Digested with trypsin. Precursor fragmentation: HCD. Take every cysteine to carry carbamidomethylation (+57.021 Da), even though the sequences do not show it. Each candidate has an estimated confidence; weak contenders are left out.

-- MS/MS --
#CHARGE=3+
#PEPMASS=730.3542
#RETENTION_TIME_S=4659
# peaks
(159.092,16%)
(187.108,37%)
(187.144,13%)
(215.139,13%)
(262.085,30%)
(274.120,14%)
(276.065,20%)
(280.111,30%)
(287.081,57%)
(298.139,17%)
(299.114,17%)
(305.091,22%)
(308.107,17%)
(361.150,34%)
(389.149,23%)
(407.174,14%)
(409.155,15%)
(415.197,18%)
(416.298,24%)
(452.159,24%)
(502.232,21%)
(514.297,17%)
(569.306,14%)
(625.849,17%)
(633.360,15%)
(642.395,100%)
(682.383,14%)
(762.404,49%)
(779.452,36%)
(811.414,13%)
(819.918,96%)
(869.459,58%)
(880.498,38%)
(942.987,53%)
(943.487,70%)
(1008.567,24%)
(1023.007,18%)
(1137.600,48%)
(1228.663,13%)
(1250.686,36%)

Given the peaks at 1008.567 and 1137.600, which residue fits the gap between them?
The spacing of 129.033 matches glutamate (E), whose residue mass is 129.043.

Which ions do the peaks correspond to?
| m/z | ion |
|---|---|
| 416.298 | y3 |
| 642.395 | y5 |
| 779.452 | y6 |
| 880.498 | y7 |
| 1008.567 | y8 |
| 1137.600 | y9 |
| 569.306 | y9++ |
| 1250.686 | y10 |
| 625.849 | y10++ |
| 682.383 | y11++ |
| 762.404 | y12++ |
| 819.918 | y13++ |
| 869.459 | y14++ |
| 942.987 | y15++ |
| 1023.007 | y16++ |
| 305.091 | b2 |
| 452.159 | b3 |
| 811.414 | y13-NH3++ |
| 287.081 | b2-H2O |
| 274.120 | internal-CL |
| 276.065 | internal-DC |
| 280.111 | internal-CF-CO |
| 308.107 | internal-CF |
| 389.149 | internal-DCL |
| 407.174 | internal-CFV |
| 502.232 | internal-DCLI |
| 943.487 | y15++ isotope |

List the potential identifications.
(+43.01)-TCFVDCLIEQTHPEIRK
Probability correct: 0.99

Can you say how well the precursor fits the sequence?
The mass error is +0.1 ppm, as the calculated m/z is 730.3541.

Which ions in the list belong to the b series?
b2 and b3.